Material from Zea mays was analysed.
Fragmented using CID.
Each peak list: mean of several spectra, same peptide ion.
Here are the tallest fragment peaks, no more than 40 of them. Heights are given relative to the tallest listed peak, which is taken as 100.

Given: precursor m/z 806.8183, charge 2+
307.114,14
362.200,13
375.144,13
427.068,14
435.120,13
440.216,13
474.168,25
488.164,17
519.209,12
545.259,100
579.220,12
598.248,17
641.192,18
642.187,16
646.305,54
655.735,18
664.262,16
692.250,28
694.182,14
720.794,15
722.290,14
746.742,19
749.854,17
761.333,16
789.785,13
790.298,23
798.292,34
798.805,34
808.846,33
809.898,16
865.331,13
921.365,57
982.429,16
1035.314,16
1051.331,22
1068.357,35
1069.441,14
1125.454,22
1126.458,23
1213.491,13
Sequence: GDNNSGFC[Carbamidomethyl]DTPGDTR
Est. probability: 90%
Could also be: -
Mods: carbamidomethylation on C8
Molecular formula: C62H93N21O28S
Monoisotopic mass: 1611.6220 Da
Share of listed intensity explained: 53%
Bond coverage: 6 of 14
What each peak is: 545.259 is y5; 921.365 is y8; 646.305 is y6; 1068.357 is b10; 798.805 is p-NH3^2 M+1; 798.292 is p-NH3^2; 692.250 is b7; 1126.458 is y10 M+1; 1051.331 is b10-NH3; 1125.454 is y10; 488.164 is b5; 761.333 is y7; 664.262 is a7; 720.794 is y13^2